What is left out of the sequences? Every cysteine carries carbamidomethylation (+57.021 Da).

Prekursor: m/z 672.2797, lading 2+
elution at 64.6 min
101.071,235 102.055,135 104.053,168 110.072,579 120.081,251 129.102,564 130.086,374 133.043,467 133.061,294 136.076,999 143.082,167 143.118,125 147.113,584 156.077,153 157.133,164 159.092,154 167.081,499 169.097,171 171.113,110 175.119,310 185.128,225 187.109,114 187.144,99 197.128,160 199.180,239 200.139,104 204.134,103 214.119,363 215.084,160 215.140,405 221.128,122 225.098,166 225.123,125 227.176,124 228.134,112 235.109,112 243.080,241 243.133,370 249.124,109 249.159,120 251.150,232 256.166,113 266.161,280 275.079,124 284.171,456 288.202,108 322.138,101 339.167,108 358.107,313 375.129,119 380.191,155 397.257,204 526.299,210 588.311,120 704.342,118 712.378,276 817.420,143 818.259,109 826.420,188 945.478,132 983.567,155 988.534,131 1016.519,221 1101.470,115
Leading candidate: [Gln->pyro-Glu]-QMDCNWELHK, 0.99
Modifications: cyclisation to pyroglutamate on the N-terminus
Molecular formula: C57H82N16O18S2
Cleavages seen: 8 of 9
Measured neutral mass: 1342.545 Da
Annotation:
147.113	y1
284.171	y2
397.257	y3
526.299	y4
712.378	y5
826.420	y6
1101.470	y8
243.080	b2
358.107	b3
818.259	b6
129.102	y1-H2O
130.086	y1-NH3
266.161	y2-H2O
215.084	a2
380.191	internal ELH
101.071	Q immonium
102.055	E immonium
104.053	M immonium
110.072	H immonium
133.043	C(cam) immonium
159.092	W immonium

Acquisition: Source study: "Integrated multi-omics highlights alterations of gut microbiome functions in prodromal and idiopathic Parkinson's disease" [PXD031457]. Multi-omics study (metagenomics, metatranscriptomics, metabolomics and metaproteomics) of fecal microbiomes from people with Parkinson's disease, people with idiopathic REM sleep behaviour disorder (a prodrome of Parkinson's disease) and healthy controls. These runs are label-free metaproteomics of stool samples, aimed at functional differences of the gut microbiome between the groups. Experimental condition: organism: human gut metagenome; material: feces. The digesting enzyme was trypsin. Instrument = Q Exactive HF.